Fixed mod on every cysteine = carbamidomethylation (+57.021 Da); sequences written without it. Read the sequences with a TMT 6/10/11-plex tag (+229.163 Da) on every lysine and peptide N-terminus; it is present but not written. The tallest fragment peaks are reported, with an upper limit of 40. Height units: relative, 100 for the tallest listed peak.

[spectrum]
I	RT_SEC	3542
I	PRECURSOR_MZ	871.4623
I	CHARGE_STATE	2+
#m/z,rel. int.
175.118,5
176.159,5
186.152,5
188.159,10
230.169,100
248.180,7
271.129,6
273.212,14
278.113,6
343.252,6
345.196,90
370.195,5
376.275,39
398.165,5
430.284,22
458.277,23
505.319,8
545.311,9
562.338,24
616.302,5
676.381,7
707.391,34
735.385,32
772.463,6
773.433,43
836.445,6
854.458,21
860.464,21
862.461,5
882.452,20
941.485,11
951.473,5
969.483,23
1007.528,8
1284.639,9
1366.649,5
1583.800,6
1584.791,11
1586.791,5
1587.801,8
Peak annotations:
- y1 +K, 376.275
- y2 +E, 505.319
- y3 +G, 562.338
- y4 +N, 676.381
- y5 +P, 773.433
- y6 +S, 860.464
- y7 +F, 1007.528
- y9 +SW(+3.99), 1284.639
- b1 +D, 345.196
- b2 +I, 458.277
- b3 +S, 545.311
- b4 +W(+3.99), 735.385
- b5 +F, 882.452
- b6 +S, 969.483
- b10, 1366.649
- b6-H2O, 951.473
- a2, 430.284
- a4, 707.391
- a5, 854.458
- a6, 941.485
- parent-H2O^2+, 862.461
- int SW(+3.99), 278.113
- int PNGE, 398.165
- tag ion, 230.169
Top candidate: DISW(+3.99)FSPNGEK
Match confidence: highly likely
PTMs: oxidation to kynurenine on W4; Formula: C73[13C]8H122N16[15N]2O24; Precursor mass error: +0.7 ppm; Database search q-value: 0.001; Observed mass: 1740.910 Da; Residues the ladder does not order: none

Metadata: Organisms in this study: Homo sapiens and Mus musculus. Experimental condition: method: TMT isobaric labelling, high pH reversed-phase fractionation, nanoLC-MS/MS DDA; fraction: fraction 3. Protease: trypsin. Note that fragmentation was by HCD.